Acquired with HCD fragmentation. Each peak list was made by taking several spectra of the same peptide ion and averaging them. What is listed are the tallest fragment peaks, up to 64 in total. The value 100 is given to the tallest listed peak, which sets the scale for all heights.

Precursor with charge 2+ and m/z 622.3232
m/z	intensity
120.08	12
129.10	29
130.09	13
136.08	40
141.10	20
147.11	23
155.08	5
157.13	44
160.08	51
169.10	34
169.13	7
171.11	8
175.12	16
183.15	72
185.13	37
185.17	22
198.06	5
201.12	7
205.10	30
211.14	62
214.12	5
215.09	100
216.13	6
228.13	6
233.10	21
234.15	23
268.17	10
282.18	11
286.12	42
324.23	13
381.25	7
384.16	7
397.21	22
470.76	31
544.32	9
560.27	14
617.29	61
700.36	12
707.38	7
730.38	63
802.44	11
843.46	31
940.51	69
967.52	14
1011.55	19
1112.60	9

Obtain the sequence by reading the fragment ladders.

Since the precursor at m/z 622.3232 has charge 2+, its neutral mass is 1242.632 Da.

y series, read from the C-terminus, starting from water plus a proton (19.018):
y1 147.11: +128.09 = K
y2 234.15: +87.04 = S
y3 397.21: +163.06 = Y
y4 560.27: +163.06 = Y
y5 617.29: +57.02 = G
y6 730.38: +113.09 = L/I
y7 843.46: +113.08 = L/I
y8 940.51: +97.05 = P
y9 1011.55: +71.04 = A
y10 1112.60: +101.05 = T
Last y ion to MH+: 131.04 = M

Peptide matched to the spectrum: MTAPLIGYYSK, computed mass 1242.632 Da. Caveat: nothing in these steps tells L from I.

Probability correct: 99%
Peak identities:
ion	m/z
y1-H2O	129.10
y1-NH3	130.09
imm(Y)	136.08
internal AP-CO	141.10
y1	147.11
internal AP	169.10
internal IG	171.11
internal PL-CO	183.15
a2	205.10
internal PL	211.14
b2-H2O	215.09
y2-H2O	216.13
b2	233.10
y2	234.15
internal APL	282.18
b3-H2O	286.12
internal PLI	324.23
internal PLIG	381.25
internal GYY	384.16
y3	397.21
y8++	470.76
internal PLIGY	544.32
y4	560.27
y5	617.29
internal PLIGYY	707.38
y6	730.38
y7	843.46
y8	940.51
y9	1011.55
y10	1112.60